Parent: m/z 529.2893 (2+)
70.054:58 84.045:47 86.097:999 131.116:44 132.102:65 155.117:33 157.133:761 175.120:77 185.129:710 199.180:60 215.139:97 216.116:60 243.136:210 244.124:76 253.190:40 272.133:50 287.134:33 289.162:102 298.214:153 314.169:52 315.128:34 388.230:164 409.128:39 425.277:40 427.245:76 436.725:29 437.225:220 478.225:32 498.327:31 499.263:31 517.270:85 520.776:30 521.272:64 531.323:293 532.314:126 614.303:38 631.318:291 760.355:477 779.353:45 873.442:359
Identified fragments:
84.045	Imm-E-H2O
86.097	Imm-L/I
157.133	a2
175.120	y1
185.129	b2
215.139	internal LE-CO
243.136	internal LE
272.133	y2-NH3
289.162	y2
298.214	b3
388.230	y3
437.225	y7++
499.263	y4-H2O
517.270	y4
520.776	prec-NH3++
631.318	y5
760.355	y6
873.442	y7
Proposed peptide: ALLENEVNR
Certainty: 90%
PTMs: none
Molecular formula: C44H76N14O16
Error: +7.2 ppm
Cleavages seen: 7 of 8
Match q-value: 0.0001
Protein: Trigger factor (tig, A0A7L9GAA9)

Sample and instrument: The biological source of the sample is Pseudomonas taiwanensis. Cells sampled at OD600 0.5, 2.5 and after glucose depletion; proteins extracted from biomass and prepared for shotgun proteomics by a published protocol; LC-MS on an Agilent 6550 iFunnel Q-TOF. Conditions of this sample: strain: VLB120; material: cells. The peptides result from digestion with trypsin. The instrument in this experiment was 6550 iFunnel Q-TOF LC/MS.